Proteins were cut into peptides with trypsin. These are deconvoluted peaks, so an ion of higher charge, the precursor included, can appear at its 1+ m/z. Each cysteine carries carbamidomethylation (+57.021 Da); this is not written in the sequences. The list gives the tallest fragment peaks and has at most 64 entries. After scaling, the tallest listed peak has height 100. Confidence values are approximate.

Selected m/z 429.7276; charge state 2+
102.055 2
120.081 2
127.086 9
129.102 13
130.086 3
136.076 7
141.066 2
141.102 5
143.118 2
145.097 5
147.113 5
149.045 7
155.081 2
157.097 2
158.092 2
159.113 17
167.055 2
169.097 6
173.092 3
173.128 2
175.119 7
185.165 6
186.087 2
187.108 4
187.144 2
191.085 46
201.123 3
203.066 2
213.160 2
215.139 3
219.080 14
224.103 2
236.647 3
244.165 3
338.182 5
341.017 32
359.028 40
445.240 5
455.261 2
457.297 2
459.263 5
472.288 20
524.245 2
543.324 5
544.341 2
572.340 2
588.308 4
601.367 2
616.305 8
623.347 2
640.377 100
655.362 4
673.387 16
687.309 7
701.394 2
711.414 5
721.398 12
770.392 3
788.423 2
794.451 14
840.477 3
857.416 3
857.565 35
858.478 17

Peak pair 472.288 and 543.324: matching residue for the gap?
The gap equals 71.036 and corresponds to alanine (A), which has a residue mass of 71.037.

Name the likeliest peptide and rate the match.
1) M[+15.9949]APAPSLR	very strong, 99%

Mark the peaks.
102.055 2 unknown
120.081 2 unknown
127.086 9 unknown
129.102 13 unknown
130.086 3 unknown
136.076 7 unknown
141.066 2 unknown
141.102 5 unknown
143.118 2 unknown
145.097 5 unknown
147.113 5 unknown
149.045 7 unknown
155.081 2 b2-CH4SO
157.097 2 unknown
158.092 2 y1-NH3
159.113 17 unknown
167.055 2 unknown
169.097 6 unknown
173.092 3 unknown
173.128 2 unknown
175.119 7 y1
185.165 6 unknown
186.087 2 unknown
187.108 4 unknown
187.144 2 unknown
191.085 46 a2
201.123 3 unknown
203.066 2 unknown
213.160 2 unknown
215.139 3 unknown
219.080 14 b2
224.103 2 unknown
236.647 3 y4 2+
244.165 3 unknown
338.182 5 unknown
341.017 32 unknown
359.028 40 unknown
445.240 5 unknown
455.261 2 y4-NH3
457.297 2 unknown
459.263 5 unknown
472.288 20 y4
524.245 2 unknown
543.324 5 y5
544.341 2 unknown
572.340 2 unknown
588.308 4 unknown
601.367 2 unknown
616.305 8 unknown
623.347 2 y6-NH3
640.377 100 y6
655.362 4 unknown
673.387 16 unknown
687.309 7 unknown
701.394 2 unknown
711.414 5 y7
721.398 12 unknown
770.392 3 unknown
788.423 2 unknown
794.451 14 unknown
840.477 3 unknown
857.416 3 unknown
857.565 35 unknown
858.478 17 unknown

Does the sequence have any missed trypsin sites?
There are none.

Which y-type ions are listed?
y1, y4, y5, y6 and y7.

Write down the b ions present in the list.
b2.